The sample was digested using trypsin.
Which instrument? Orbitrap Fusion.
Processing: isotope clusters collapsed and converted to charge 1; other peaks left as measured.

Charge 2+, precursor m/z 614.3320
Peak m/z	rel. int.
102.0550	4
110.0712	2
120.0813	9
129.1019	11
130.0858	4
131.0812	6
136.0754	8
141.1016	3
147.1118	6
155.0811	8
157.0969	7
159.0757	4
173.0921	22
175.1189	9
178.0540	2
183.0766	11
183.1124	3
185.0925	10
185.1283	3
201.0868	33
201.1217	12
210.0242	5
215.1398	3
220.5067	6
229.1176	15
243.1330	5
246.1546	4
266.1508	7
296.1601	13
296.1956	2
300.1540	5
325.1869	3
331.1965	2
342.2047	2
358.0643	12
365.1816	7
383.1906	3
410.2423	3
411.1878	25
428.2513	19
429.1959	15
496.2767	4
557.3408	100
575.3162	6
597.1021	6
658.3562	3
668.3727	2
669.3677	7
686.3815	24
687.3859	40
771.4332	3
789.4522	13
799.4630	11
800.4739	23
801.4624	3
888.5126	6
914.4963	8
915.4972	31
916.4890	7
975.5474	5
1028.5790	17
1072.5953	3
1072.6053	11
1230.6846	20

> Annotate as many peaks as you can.
y5 at 557.3408, b2 at 201.0868, b4-H2O at 411.1878, y6 at 686.3815, a2 at 173.0921, internal LD at 229.1176, b4 at 429.1959, b3-H2O at 296.1601, internal LD-CO at 201.1217, b2-H2O at 183.0766, y7 at 799.4630, y1 at 175.1189, y8 at 914.4963, y6-NH3 at 669.3677, internal IE at 243.1330, internal ALD at 300.1540, a1 at 102.0550, y2 at 246.1546, internal TL at 215.1398, internal AL at 185.1283, internal LDI at 342.2047, y6-H2O at 668.3727

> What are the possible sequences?
EALDIEPTLAR (0.99)

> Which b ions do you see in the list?
b2 and b4.

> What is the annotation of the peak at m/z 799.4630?
The ion y7 accounts for m/z 799.4630: the last 7 residues (IEPTLAR), charge 1+.

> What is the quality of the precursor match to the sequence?
m/z calculated: 614.3326. Resulting error: -1.0 ppm.